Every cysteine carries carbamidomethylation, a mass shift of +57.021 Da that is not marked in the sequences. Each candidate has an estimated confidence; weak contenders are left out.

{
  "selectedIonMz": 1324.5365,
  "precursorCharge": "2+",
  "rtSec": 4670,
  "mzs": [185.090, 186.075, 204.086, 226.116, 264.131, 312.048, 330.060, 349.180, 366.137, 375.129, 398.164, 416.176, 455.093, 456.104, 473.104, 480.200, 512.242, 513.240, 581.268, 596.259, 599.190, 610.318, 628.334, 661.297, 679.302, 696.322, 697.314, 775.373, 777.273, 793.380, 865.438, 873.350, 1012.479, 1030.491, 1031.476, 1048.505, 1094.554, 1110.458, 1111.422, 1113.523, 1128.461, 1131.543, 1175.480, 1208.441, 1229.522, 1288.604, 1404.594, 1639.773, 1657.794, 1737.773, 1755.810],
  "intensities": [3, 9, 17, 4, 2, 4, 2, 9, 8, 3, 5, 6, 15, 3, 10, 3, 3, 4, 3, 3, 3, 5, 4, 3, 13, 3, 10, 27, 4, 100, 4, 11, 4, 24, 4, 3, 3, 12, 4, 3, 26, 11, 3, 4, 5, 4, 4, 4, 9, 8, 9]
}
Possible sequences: {"S[Phospho]GTSTPTT[Phospho]PGSTAITPGT[Phospho]PPSYSSR": "very low, 35%", "SGT[Phospho]STPTT[Phospho]PGSTAITPGT[Phospho]PPSYSSR": "very low, 15%", "S[Phospho]GTSTPT[Phospho]TPGSTAITPGT[Phospho]PPSYSSR": "very low, 5%", "S[Phospho]GTSTPTTPGS[Phospho]TAITPGT[Phospho]PPSYSSR": "very low, 5%"}
Assignments, assuming the first: 793.380: y7 | 775.373: y7-H2O | 1128.461: y10 | 1030.491: y10-H3PO4 | 679.302: y6-NH3 | 1110.458: y10-H2O | 1131.543: y11-H3PO4 | 1657.794: y17-H3PO4 | 1755.810: y17 | 349.180: y3 | 1737.773: y17-H2O | 416.176: b5-H3PO4 | 1229.522: y11 | 1111.422: y10-NH3 | 696.322: y6 | 581.268: y5-H2O | 185.090: internal PS | 512.242: y4

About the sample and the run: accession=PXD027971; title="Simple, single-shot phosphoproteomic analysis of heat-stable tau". The study's record names Macaca mulatta and Rattus norvegicus. Experimental condition: material: dorsolateral prefrontal cortex; time: 25.3 years of age; age group: aged; extract: heat-stable fraction, TiO2 phosphopeptide enrichment. The proteins were cleaved with trypsin. Mass spectrometer used: Q Exactive.